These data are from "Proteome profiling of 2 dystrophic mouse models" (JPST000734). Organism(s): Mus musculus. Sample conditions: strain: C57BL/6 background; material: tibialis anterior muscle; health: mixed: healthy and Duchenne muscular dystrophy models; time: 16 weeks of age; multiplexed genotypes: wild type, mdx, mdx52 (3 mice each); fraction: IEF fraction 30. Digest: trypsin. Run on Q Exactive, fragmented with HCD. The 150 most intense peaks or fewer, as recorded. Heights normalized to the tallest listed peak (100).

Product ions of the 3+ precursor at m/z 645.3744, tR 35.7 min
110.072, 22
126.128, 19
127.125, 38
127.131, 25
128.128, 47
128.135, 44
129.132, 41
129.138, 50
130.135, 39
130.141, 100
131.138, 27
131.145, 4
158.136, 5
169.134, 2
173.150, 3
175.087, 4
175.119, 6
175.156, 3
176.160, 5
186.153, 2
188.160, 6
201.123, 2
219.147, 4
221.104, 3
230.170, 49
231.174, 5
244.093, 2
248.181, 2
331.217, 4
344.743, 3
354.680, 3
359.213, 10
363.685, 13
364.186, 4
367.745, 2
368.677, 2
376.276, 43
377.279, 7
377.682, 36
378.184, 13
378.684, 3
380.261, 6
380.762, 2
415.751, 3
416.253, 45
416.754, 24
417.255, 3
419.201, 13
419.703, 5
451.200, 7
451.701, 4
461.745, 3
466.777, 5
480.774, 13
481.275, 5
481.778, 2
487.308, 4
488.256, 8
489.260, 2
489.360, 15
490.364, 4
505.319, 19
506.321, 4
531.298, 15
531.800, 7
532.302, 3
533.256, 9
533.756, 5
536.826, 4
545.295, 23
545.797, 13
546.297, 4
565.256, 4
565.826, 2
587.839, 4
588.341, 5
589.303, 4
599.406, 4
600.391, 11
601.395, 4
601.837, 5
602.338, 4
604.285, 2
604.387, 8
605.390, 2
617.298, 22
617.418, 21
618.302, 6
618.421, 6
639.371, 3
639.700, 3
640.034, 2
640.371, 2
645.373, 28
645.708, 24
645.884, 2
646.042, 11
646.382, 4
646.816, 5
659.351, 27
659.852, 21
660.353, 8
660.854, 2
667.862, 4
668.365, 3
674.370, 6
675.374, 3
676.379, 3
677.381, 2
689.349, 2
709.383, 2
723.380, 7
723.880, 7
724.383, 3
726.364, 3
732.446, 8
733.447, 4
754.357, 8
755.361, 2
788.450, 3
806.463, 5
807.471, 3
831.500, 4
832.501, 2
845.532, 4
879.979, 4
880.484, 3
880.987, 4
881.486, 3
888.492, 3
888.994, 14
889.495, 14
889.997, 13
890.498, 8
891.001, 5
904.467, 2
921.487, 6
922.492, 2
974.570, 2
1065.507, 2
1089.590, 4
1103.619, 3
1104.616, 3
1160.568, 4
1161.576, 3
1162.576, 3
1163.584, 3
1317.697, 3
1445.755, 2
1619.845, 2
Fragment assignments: 126.128: reporter ion, 127.125: reporter ion, 127.131: reporter ion, 128.128: reporter ion, 128.135: reporter ion, 129.132: reporter ion, 129.138: reporter ion, 130.135: reporter ion, 130.141: reporter ion, 131.138: reporter ion, 131.145: reporter ion, 230.170: tag ion, 231.174: tag ion isotope, 331.217: a1, 359.213: b1, 376.276: y1, 377.279: y1 isotope, 416.253: b3(2+), 416.754: b3(2+) isotope, 417.255: b3(2+) 2nd isotope, 480.774: b4(2+), 481.275: b4(2+) isotope, 481.778: b4(2+) 2nd isotope, 489.360: y2, 490.364: y2 isotope, 545.295: b5(2+), 545.797: b5(2+) isotope, 546.297: b5(2+) 2nd isotope, 599.406: y3-H2O, 600.391: y3-NH3, 601.395: y3-NH3 isotope, 601.837: b6(2+), 602.338: int(K(tmt)DE), 617.418: y3, 618.421: y3 isotope, 639.371: p-H2O(3+), 639.700: p-H2O(3+) isotope, 640.034: p-H2O(3+) 2nd isotope, 640.371: p-H2O(3+) 3rd isotope, 645.373: p(3+), 645.708: p(3+) isotope, 646.042: p(3+) 2nd isotope, 646.382: p(3+) 3rd isotope, 659.351: b7(2+), 659.852: b7(2+) isotope, 660.353: b7(2+) 2nd isotope, 660.854: b7(2+) 3rd isotope, 723.380: b8(2+), 723.880: b8(2+) isotope, 724.383: b8(2+) 2nd isotope, 732.446: y4, 733.447: y4 isotope, 788.450: y9(2+), 831.500: b3, 832.501: b3 isotope, 845.532: y5, 974.570: y6, 1089.590: b5, 1103.619: y7, 1104.616: y7 isotope, 1317.697: b7, 1445.755: b8
Call: (tmt)-EK(tmt)DEEIDQLK(tmt) [high]
PTMs: a TMT 6/10/11-plex tag on the N-terminus, a TMT 6/10/11-plex tag on K2 and a TMT 6/10/11-plex tag on K10; Chemical formula: C76[13C]12H147N16[15N]3O28; Calculated monoisotopic mass: 1933.0977 Da; Precursor error: +1.9 ppm; Bond coverage: 8 of 9; Neutral mass: 1933.101 Da; Peptide ends: one end was not made by the enzyme; Residues the ladder does not order: K2-D3